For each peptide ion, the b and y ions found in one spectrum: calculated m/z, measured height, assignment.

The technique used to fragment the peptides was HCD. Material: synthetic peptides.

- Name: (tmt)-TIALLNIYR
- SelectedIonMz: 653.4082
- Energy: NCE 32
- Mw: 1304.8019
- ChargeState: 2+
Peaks
peak 175.12 500 = y1
peak 331.22 400 = b1
peak 338.18 60 = y2
peak 444.30 250 = b2
peak 451.27 60 = y3
peak 515.34 360 = b3
peak 565.31 100 = y4
peak 628.42 669 = b4
peak 678.39 140 = y5
peak 741.51 509 = b5
peak 791.48 210 = y6
peak 855.55 999 = b6
peak 862.51 539 = y7
peak 968.63 490 = b7
peak 975.60 579 = y8
peak 1131.70 240 = b8

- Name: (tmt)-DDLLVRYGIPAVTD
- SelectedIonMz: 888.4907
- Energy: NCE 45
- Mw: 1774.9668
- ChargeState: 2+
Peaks
peak 134.04 30 = y1
peak 235.09 240 = y2
peak 345.20 310 = b1
peak 460.22 999 = b2
peak 502.25 100 = y5
peak 552.82 20 = b7^2+
peak 573.31 639 = b3
peak 581.33 140 = b8^2+
peak 637.87 80 = b9^2+
peak 686.39 929 = b4
peak 721.91 80 = b11^2+
peak 785.46 290 = b5
peak 941.56 40 = b6
peak 991.52 30 = y9
peak 1090.59 50 = y10
peak 1161.65 40 = b8
peak 1316.76 80 = y12
peak 1431.78 40 = y13

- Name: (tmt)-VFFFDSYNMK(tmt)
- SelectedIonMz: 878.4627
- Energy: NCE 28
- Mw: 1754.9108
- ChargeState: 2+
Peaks
peak 329.24 809 = b1
peak 376.28 300 = y1
peak 476.31 460 = b2
peak 507.32 140 = y2
peak 621.36 150 = y3
peak 623.38 320 = b3
peak 770.44 190 = b4
peak 784.42 110 = y4
peak 871.45 999 = y5
peak 885.47 849 = b5
peak 972.50 80 = b6
peak 986.48 240 = y6
peak 1133.55 260 = y7
peak 1135.57 80 = b7
peak 1249.61 80 = b8
peak 1280.62 210 = y8
peak 1380.65 60 = b9
peak 1427.69 460 = y9

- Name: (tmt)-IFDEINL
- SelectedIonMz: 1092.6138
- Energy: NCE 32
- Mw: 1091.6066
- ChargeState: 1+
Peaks
peak 246.14 10 = y2
peak 343.25 330 = b1
peak 490.32 180 = b2
peak 605.35 819 = b3
peak 734.39 999 = b4
peak 847.48 480 = b5
peak 961.52 300 = b6